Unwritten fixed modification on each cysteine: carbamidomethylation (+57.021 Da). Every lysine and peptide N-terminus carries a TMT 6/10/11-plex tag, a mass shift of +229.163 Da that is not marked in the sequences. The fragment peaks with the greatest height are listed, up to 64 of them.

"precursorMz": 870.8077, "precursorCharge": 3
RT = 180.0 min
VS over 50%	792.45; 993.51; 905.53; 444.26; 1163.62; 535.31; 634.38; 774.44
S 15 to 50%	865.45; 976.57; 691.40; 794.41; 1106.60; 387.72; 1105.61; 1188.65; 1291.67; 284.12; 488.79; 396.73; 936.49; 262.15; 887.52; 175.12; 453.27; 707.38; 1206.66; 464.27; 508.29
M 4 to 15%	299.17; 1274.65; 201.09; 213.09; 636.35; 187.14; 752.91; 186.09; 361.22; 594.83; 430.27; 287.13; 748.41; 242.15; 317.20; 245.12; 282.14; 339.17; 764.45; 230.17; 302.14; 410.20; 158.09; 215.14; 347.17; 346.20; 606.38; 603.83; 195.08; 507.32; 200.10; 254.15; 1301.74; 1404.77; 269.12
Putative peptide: SFAVGTLAETIQGLGAASAQFVSR - 99%
Molecular formula: C113[13C]4H189N30[15N]O36
Precursor mass error: -0.1 ppm
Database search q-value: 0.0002
Protein: Importin-4 (IPO4, Q8TEX9)
Residues: 876-899
Organism: Homo sapiens
Neutral mass: 2609.401 Da
Ion assignments: y1 = 175.12, y2 = 262.15, y3 = 361.22, y4 = 508.29, y5 = 636.35, y6 = 707.38, y7 = 794.41, y8 = 865.45, y9 = 936.49, y10 = 993.51, y11 = 1106.60, y12 = 1163.62, y13 = 1291.67, y14 = 1404.77, b1 = 317.20, b2 = 464.27, b3 = 535.31, b4 = 634.38, b5 = 691.40, b6 = 792.45, b7 = 905.53, b8 = 976.57, b9 = 1105.61, b10 = 1206.66, y1-NH3 = 158.09, y2-NH3 = 245.12, y13-NH3 = 1274.65, b6-H2O = 774.44, b7-H2O = 887.52, b10-H2O = 1188.65, b11-H2O = 1301.74, a3 = 507.32, a4 = 606.38, a6 = 764.45, int(QG) = 186.09, int(TL-CO) = 187.14, int(AQ) = 200.10, int(AE) = 201.09, int(TL) = 215.14, int(IQ) = 242.15, int(SAQ-H2O) = 269.12, int(AET-H2O) = 284.12, int(SAQ) = 287.13, int(IQG) = 299.17, int(AET) = 302.14, int(AQF) = 347.17, whole tag = 230.17

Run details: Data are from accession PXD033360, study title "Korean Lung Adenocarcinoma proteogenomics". This one is from Homo sapiens. Experimental condition: material: lung tissue; clinical group: never-smoker lung adenocarcinoma without EGFR or ALK alteration; extract: tryptic peptides, high-pH reversed-phase fraction, global proteome; fraction: 4. The protein sample was treated with trypsin for digestion. Tandem mass spectra were obtained on Q Exactive by means of HCD fragmentation.